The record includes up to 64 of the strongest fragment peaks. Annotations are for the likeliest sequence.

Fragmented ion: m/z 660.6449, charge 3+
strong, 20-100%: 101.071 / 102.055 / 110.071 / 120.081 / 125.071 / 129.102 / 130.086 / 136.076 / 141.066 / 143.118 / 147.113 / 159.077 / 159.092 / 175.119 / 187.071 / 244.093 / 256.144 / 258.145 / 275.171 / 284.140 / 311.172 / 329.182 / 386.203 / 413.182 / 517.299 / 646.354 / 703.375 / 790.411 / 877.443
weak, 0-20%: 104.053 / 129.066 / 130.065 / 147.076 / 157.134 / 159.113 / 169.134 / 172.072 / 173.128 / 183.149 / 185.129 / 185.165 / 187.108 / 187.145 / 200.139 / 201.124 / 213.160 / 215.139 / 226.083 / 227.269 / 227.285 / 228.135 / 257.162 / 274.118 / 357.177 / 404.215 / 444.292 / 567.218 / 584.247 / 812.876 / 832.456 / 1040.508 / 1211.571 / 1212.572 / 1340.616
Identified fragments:
- y1, 147.113
- y2, 275.171
- y3, 404.215
- y4, 517.299
- y5, 703.375
- y6, 790.411
- y7, 877.443
- y8, 1040.508
- y10, 1211.571
- y11, 1340.616
- b2, 187.071
- b3, 244.093
- b4, 357.177
- y1-H2O, 129.102
- y1-NH3, 130.086
- y2-H2O, 257.162
- y2-NH3, 258.145
- y3-H2O, 386.203
- b3-H2O, 226.083
- a2, 159.077
- a4, 329.182
- GN internal, 172.072
- PW-CO internal, 256.144
- SW internal, 274.118
- PW internal, 284.140
- PWE internal, 413.182
- PWEGN internal, 584.247
- immonium Q, 101.071
- immonium E, 102.055
- immonium Y, 136.076
- immonium W, 159.092
- y10 iso1, 1212.572
Match: GEGIPWEGNYSSWLEQK 0.99
PTMs: none
Elemental formula: C90H126N22O29
Calculated mass: 1978.9061 Da
Precursor error: +3.4 ppm
Cleavages seen: 13 of 16
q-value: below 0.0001
Observed mass: 1978.913 Da

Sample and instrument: Enzyme used for proteolysis: trypsin. The fragmentation method was HCD.